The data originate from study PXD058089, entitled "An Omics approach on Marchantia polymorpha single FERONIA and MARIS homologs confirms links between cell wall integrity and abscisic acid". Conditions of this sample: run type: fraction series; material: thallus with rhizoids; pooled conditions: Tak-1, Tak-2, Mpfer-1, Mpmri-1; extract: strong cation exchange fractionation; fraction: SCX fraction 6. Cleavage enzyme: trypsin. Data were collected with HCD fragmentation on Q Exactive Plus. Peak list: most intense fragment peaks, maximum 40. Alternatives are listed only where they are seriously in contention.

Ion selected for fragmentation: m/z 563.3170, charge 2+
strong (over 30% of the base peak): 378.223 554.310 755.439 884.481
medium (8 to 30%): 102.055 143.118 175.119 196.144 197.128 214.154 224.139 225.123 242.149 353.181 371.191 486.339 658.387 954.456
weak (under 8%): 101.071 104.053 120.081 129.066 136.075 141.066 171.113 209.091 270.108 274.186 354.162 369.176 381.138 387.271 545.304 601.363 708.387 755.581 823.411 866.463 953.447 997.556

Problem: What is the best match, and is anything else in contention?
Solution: QLEPGDVLVR (very high)

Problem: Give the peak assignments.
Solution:
mz,ion
755.439,y7
378.223,y7++
554.310,p-H2O++
884.481,y8
214.154,a2
242.149,b2
102.055,immonium E
486.339,y4
353.181,b3-H2O
658.387,y6
224.139,b2-H2O
371.191,b3
225.123,b2-NH3
175.119,y1
387.271,y3
866.463,y8-H2O
270.108,internal PGD
354.162,b3-NH3
601.363,y5
274.186,y2
997.556,y9
101.071,a1
369.176,internal PGDV

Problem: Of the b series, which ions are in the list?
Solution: b2 and b3.

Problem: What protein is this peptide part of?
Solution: PDZ domain-containing protein (AXG93_4875s1360, A0A176WQ39), residues 313 to 322 (shared; other genes: 1).